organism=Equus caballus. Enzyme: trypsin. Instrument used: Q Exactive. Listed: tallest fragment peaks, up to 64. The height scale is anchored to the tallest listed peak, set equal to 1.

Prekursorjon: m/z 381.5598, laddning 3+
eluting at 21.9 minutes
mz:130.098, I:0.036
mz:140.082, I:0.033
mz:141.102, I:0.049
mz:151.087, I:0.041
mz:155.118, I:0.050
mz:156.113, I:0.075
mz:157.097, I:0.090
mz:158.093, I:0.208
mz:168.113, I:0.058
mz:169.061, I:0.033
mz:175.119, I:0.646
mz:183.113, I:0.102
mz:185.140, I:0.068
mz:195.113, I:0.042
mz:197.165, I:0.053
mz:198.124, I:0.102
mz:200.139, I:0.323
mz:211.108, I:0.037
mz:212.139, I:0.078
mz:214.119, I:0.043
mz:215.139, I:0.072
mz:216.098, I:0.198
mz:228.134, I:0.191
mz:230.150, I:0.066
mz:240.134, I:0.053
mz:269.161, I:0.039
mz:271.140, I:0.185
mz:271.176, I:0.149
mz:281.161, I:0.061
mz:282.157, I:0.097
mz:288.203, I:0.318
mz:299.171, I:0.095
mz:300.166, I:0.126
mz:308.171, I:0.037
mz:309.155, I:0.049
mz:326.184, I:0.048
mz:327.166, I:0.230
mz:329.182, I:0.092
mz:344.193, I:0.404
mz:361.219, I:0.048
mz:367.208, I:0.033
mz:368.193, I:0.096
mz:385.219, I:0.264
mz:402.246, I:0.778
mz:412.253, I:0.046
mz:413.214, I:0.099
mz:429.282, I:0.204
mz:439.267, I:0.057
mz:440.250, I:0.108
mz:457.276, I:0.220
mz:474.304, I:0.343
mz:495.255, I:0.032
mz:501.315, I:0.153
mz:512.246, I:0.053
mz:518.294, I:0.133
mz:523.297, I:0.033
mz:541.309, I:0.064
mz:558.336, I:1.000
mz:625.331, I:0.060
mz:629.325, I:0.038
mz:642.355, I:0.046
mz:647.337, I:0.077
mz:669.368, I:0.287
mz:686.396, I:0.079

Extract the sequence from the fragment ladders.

The neutral mass is 1141.658 Da for the 3+ precursor at m/z 381.5598.

y ions, from the C-terminus, starting at water plus a proton (19.018):
y1 175.119: +156.101 = R
y2 288.203: +113.084 = L/I
y3 402.246: +114.043 = N
y4 501.315: +99.069 = V
y5 558.336: +57.021 = G
y6 686.396: +128.060 = Q
Whole peptide (MH+) minus the last y ion: 456.27 = an unassigned stretch

The b series is read from the N-terminus and starts from a proton (1.007):
b2 230.150: +229.143 = a gap (could be K + T, in either order)
b3 344.193: +114.043 = N
b4 457.276: +113.083 = L/I
b6 642.355: +185.079 = a gap (could be A + N, or G + Q, in either order)

From these steps alone: (229.143 Da)NLQGVNLR. L is written for L/I.

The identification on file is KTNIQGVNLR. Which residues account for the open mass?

229.143 = KT (calculated 229.143)
Peptide mass: 1141.657 Da (calculated).

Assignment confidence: 0.99
Peak identities: 157.097 GV internal; 158.093 y(1)-NH3; 175.119 y(1); 200.139 NI-CO internal; 212.139 b(2)-H2O; 214.119 VN internal; 216.098 TN internal; 228.134 NI internal; 230.150 b(2); 271.140 GVN internal; 271.176 y(2)-NH3; 288.203 y(2); 299.171 IQG internal; 326.184 b(3)-H2O; 327.166 b(3)-NH3; 329.182 TNI internal; 344.193 b(3); 385.219 y(3)-NH3; 402.246 y(3); 413.214 NIQG internal; 429.282 a(4); 439.267 b(4)-H2O; 440.250 b(4)-NH3; 457.276 b(4); 501.315 y(4); 541.309 y(5)-NH3; 558.336 y(5); 625.331 b(6)-NH3; 642.355 b(6); 669.368 y(6)-NH3; 686.396 y(6)